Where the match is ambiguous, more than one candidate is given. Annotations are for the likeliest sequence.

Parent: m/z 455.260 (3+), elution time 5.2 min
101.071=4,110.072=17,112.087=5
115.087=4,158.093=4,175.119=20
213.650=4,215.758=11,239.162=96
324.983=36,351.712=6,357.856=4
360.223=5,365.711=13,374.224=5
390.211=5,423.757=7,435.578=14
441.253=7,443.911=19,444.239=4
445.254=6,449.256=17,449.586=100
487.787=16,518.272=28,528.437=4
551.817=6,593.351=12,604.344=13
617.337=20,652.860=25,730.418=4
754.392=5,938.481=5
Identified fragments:
mz,ion
101.071,immonium Q
110.072,immonium H
112.087,immonium R-NH3
158.093,y1-NH3
175.119,y1
213.650,b3^2
365.711,b6-NH3^2
374.224,b6^2
390.211,y3
423.757,b7^2
449.256,prec-H2O^3
449.586,prec-NH3^3
487.787,b8^2
518.272,y4
551.817,b9^2
593.351,b5-NH3
604.344,y10^2
617.337,y5
730.418,b6-NH3
754.392,y6
938.481,y8
Peptide: RIRPSHVQQSR [almost certain]
Molecular formula: C56H98N24O16
Calculated monoisotopic mass: 1362.7593 Da
Intensity explained: 56%
Backbone bonds with an ion: 8 of 10
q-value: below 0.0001
From protein: Cell division protein FtsZ (ftsZ, Q0RNN7)
Position in protein: 359-369
Protein's organism: Frankia alni
Precursor neutral mass: 1362.758 Da

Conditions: Species: Frankia alni ACN14a. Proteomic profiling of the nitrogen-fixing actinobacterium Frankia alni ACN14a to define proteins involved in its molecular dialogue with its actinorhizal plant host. Conditions of this sample: strain: ACN14a. The peptides come from proteins digested with trypsin. The instrument used was Q Exactive.